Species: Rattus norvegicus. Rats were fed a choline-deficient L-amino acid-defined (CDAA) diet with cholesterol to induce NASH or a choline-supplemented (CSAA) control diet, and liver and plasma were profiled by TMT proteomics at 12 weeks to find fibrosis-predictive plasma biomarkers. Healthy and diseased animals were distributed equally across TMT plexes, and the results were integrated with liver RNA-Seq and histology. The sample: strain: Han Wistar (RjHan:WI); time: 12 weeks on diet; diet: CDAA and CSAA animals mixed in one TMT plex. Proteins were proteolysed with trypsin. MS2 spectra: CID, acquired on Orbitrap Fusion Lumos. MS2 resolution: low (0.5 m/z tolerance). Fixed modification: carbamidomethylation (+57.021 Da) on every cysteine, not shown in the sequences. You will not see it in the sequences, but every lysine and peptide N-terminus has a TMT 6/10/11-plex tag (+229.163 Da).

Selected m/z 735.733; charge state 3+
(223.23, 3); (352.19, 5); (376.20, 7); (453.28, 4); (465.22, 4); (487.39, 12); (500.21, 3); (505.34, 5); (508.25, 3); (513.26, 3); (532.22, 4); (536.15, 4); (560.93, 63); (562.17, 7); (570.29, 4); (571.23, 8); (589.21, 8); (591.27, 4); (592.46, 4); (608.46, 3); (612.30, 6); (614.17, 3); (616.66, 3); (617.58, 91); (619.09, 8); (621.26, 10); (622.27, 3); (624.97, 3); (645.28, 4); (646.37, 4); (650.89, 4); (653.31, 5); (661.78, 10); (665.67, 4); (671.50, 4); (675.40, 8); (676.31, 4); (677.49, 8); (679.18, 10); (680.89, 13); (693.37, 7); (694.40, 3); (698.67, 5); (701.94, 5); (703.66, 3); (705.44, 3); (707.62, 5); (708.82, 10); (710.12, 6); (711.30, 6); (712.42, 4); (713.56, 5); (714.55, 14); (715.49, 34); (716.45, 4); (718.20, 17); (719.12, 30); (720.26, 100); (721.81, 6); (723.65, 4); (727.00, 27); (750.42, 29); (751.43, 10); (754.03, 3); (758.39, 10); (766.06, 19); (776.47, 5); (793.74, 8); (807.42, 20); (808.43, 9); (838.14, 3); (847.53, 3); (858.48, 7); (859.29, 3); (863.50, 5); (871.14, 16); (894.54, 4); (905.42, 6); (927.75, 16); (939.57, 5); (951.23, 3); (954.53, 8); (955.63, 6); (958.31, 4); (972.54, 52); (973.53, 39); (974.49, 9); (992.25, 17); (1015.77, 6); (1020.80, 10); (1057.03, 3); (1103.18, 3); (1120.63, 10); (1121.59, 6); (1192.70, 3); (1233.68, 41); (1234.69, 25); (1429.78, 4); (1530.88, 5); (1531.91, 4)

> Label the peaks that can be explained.
mz,ion
223.23,y2
352.19,y3
465.22,y4
675.40,y6
776.47,y7
972.54,y9
487.39,b7(2+)
1120.63,b8
560.93,b8(2+)
1233.68,b9
617.58,b9(2+)
1429.78,b11
1530.88,b12
766.06,b12(2+)
871.14,b14(2+)
927.75,b15(2+)
992.25,b16(2+)
1020.80,b17(2+)
758.39,y7-H2O
954.53,y9-H2O
715.49,b5 or b11(2+)
676.31,y6 13C
955.63,y9-H2O 13C
1121.59,b8 13C
1234.69,b9 13C
1531.91,b12 13C

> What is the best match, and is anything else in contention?
1) AELATEEFLPVTPILEGF (high, 99%)

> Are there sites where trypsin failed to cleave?
None present.

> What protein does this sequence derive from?
26S proteasome non-ATPase regulatory subunit 2 (Psmd2, Q4FZT9), residues 880 to 897.